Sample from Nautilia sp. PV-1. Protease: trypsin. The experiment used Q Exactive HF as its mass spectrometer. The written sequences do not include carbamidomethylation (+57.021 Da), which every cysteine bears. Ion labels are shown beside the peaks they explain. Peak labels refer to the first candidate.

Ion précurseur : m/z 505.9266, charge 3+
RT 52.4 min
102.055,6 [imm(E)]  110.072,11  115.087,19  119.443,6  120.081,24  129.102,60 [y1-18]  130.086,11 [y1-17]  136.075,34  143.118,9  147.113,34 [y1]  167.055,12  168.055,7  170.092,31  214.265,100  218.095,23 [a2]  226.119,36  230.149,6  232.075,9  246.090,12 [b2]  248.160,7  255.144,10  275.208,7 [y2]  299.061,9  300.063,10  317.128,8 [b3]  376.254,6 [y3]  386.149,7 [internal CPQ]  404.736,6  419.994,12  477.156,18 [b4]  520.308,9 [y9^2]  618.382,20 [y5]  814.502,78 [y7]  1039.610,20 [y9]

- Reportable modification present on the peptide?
  Negative.

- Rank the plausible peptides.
  NMACPQPVLETKK [near certain, 99%]

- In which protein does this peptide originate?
  UPF0033 domain-containing protein (NAMH_1292, B9L5P7, Nautilia profundicola), residues 9 to 21.